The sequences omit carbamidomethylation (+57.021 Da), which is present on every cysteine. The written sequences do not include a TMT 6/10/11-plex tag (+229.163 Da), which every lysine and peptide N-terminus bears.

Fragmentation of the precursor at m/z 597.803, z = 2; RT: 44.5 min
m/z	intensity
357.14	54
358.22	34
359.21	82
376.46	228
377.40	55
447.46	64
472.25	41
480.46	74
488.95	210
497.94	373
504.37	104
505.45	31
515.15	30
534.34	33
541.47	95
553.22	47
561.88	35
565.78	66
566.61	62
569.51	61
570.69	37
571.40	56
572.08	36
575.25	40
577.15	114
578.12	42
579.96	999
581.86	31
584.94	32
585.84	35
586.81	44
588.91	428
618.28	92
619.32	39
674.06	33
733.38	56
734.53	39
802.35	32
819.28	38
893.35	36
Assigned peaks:
504.37 → y4
505.45 → y4 iso1
577.15 → b3
578.12 → b3 iso1
588.91 → precursor-H2O++
618.28 → y5
619.32 → y5 iso1
802.35 → b5-H2O
Call: M[Oxidation]AENELSR, probability 50% / M[Oxidation]AEEGTGVR, probability 15%
The fragments do not clearly separate these candidates.

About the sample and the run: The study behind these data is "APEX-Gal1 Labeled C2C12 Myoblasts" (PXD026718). Species: Mus musculus. Recorded for this sample: strain: C2C12; material: myoblast cells; treatment: APEX-galectin-1 proximity labeling; extract: streptavidin enrichment of biotinylated proteins. The sample was digested using trypsin. Setup: Orbitrap Fusion, CID. Fragments were measured at unit resolution, so match them within 0.5 m/z.